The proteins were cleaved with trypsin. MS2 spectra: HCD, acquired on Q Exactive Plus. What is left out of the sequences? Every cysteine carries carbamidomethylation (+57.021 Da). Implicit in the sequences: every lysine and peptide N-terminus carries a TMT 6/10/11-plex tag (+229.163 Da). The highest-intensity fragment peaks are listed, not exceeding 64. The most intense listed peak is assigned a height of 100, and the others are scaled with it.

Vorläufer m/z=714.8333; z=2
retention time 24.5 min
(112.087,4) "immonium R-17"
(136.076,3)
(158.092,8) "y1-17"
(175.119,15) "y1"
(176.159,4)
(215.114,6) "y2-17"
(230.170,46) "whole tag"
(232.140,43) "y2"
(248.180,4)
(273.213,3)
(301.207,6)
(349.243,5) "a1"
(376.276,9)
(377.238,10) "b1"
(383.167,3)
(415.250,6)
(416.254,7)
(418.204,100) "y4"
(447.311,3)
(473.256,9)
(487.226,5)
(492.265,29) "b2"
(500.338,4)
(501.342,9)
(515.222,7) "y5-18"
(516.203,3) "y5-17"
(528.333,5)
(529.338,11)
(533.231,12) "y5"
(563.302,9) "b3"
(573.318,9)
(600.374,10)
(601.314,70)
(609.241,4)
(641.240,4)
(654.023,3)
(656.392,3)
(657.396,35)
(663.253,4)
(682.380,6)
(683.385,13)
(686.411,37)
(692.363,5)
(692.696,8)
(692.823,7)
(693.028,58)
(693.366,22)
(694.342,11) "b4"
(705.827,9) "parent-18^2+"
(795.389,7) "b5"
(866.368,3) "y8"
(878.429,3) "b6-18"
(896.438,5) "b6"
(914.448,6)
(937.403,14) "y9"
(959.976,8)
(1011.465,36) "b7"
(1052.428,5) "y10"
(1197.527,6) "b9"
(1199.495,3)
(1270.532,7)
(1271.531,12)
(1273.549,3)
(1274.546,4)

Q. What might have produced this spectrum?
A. FDAMTTDGEGR [99%]

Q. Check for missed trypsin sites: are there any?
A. Zero.